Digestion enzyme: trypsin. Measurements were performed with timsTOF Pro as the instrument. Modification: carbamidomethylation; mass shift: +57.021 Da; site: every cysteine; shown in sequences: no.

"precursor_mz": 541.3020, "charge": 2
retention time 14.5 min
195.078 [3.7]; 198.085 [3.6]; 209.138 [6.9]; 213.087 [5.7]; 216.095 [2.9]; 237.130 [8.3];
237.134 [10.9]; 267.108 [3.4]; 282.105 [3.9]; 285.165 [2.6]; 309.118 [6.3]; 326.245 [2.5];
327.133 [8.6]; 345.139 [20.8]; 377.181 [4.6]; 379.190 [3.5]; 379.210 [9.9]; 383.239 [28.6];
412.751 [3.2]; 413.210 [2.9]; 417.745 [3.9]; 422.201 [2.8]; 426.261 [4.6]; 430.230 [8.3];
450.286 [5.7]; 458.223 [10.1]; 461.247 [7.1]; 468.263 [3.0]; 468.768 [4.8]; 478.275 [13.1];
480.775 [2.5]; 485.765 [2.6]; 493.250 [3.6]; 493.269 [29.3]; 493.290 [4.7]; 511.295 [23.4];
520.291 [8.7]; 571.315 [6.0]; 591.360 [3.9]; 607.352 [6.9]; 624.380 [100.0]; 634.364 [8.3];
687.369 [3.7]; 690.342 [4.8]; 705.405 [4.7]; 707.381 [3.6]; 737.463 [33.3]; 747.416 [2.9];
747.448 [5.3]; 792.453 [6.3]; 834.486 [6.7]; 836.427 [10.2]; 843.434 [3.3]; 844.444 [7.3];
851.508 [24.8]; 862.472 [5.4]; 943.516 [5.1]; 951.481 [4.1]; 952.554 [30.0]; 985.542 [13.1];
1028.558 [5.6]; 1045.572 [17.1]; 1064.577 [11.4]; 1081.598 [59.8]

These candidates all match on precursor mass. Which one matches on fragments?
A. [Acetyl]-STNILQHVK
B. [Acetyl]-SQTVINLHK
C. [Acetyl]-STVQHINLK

(A)

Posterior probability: 99%
Assignments: 198.085 = internal TN-18, 209.138 = internal HV-28, 213.087 = b(2)-18, 216.095 = internal TN, 237.134 = internal HV, 327.133 = b(3)-18, 345.139 = b(3), 379.210 = internal LQH, 383.239 = y(3), 417.745 = y(7)-17^2+, 426.261 = y(7)^2+, 430.230 = a(4), 458.223 = b(4), 468.263 = y(8)-17^2+, 478.275 = internal LQHV, 511.295 = y(4), 607.352 = y(5)-17, 624.380 = y(5), 737.463 = y(6), 834.486 = y(7)-17, 836.427 = b(7), 851.508 = y(7), 952.554 = y(8), 1081.598 = precursor